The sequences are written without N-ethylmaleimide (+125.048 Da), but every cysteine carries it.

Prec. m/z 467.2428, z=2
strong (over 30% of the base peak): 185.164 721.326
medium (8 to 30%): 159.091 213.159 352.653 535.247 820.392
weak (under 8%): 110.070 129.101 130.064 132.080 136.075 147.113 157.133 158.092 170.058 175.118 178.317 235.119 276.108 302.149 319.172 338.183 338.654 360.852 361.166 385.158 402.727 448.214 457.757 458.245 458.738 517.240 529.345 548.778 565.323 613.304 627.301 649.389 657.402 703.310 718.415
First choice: IVWSESGR (very high)
Calculated mass: 932.4716 Da; Matched intensity: 81%; Bonds covered: 6 of 7; Measured neutral mass: 932.471 Da
Annotation:
- 721.326: y6
- 185.164: a2
- 535.247: y5
- 159.091: immonium W
- 352.653: y6-NH3(2+)
- 213.159: b2
- 820.392: y7
- 448.214: y4
- 319.172: y3
- 175.118: y1
- 361.166: y6(2+)
- 703.310: y6-H2O
- 158.092: y1-NH3
- 517.240: y5-H2O
- 302.149: y3-NH3

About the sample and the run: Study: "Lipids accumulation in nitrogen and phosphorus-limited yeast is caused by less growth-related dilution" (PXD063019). The study's record names Yarrowia lipolytica and Rhodotorula toruloides. Sample conditions: strain: IFO0880; material: cells; method: label-free data-dependent acquisition, Orbitrap Fusion Lumos. Digestion was done with trypsin. The fragmentation method was HCD.